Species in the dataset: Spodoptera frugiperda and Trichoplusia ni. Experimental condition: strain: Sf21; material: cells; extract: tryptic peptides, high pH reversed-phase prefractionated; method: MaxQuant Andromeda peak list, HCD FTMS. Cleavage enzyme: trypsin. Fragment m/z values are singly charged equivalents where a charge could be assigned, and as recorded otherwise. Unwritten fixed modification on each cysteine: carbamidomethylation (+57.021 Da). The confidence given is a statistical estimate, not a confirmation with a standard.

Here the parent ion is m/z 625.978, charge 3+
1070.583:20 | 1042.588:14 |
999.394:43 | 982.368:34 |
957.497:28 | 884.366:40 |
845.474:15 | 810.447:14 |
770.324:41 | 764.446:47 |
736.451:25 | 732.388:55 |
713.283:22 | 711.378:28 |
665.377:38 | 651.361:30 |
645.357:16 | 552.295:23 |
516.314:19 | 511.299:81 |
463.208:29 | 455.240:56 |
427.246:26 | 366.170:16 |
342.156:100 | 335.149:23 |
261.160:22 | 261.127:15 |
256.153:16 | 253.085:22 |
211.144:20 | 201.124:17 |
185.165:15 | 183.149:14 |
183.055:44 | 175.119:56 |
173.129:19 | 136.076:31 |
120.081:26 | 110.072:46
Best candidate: FGHIPLVIDNGSYQCR, 0.99
Theoretical neutral mass: 1874.9098 Da; Intensity explained: 58%; Bonds covered: 11 of 15; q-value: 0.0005; Neutral mass: 1874.912 Da; Order not fixed by the main ion series: F1-H3, G11-Y13
Ions assigned: 175.12 y1 | 335.15 y2 | 463.21 y3 | 770.32 y6 | 884.37 y7 | 999.39 y8 | 342.16 b3 | 455.24 b4 | 552.30 b5 | 665.38 b6 | 764.45 b7 | 982.37 y8-NH3 | 427.25 a4 | 736.45 a7 | 183.15 internal IP-CO | 211.14 internal IP | 110.07 imm H | 120.08 imm F | 136.08 imm Y